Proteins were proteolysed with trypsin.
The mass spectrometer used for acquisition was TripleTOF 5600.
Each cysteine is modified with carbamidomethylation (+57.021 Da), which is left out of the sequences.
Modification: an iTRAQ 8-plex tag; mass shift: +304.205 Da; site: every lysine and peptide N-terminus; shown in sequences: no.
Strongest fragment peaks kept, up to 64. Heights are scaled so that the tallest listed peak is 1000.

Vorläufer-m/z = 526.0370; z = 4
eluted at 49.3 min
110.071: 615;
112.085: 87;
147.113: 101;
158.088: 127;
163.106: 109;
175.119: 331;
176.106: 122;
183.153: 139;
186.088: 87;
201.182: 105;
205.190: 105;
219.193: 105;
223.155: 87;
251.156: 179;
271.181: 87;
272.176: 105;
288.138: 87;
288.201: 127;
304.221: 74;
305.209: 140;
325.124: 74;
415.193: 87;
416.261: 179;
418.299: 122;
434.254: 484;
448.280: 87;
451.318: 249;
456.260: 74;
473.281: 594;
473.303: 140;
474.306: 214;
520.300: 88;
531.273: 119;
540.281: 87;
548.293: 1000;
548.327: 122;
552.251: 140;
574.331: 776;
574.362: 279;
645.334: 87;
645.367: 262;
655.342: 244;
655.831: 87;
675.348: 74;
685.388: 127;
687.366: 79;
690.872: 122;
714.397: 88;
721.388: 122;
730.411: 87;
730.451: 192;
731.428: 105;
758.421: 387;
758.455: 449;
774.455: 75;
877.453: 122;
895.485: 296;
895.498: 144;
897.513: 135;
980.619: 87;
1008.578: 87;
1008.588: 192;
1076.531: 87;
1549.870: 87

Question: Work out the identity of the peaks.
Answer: 175.119 = y1 +R | 288.201 = y2 +L | 416.261 = y3 +Q | 473.281 = y4 +G | 574.331 = y5 +T | 721.388 = y6 +F | 434.254 = b1 +E | 548.293 = b2 +N | 758.421 = b4 +PI | 895.498 = b5 +H | 1008.578 = b6 +I | 655.342 = b8++ +WD | 690.872 = b9++ +A | 271.181 = y2-NH3 | 456.260 = y4-NH3 | 1076.531 = y9-NH3 | 531.273 = b2-NH3 | 520.300 = a2 | 186.088 = internal GQ | 415.193 = internal IWD | 552.251 = internal HIWD | 110.071 = imm(H) | 305.209 = intact tag

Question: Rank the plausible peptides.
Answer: ENPIHIWDAFTGQLR 99%

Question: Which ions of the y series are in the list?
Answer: y1, y2, y3, y4, y5 and y6.